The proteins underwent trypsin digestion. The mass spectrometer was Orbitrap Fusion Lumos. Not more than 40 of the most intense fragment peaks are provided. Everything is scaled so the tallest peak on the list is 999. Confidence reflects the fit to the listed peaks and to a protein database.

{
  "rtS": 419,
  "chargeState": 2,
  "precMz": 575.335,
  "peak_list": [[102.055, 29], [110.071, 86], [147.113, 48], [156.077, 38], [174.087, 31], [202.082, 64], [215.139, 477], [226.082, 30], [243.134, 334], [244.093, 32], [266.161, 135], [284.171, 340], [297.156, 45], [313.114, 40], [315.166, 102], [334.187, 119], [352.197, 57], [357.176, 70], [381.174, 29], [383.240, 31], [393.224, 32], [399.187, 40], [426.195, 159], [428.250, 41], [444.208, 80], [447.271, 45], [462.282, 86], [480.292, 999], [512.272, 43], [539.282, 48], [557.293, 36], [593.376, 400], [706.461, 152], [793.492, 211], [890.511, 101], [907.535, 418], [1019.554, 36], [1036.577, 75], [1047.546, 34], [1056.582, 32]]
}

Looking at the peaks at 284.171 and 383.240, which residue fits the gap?
The separation is 99.069, consistent with valine (V) at residue mass 99.068.

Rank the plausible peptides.
1) LENSIIPVHK (99%)

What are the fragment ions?
E immonium 102.055; H immonium 110.071; y1 147.113; int NS-CO 174.087; int NS 202.082; a2 215.139; int EN-H2O 226.082; b2 243.134; int EN 244.093; y2-H2O 266.161; y2 284.171; int NSI-H2O 297.156; int NSI 315.166; int PVH 334.187; b3 357.176; y3 383.240; b4-H2O 426.195; int NSII 428.250; b4 444.208; int IPVH 447.271; y4-H2O 462.282; y4 480.292; b5-H2O 539.282; b5 557.293; y5 593.376; y6 706.461; y7 793.492; y8-NH3 890.511; y8 907.535; y9-NH3 1019.554; y9 1036.577

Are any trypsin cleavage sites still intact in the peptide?
None.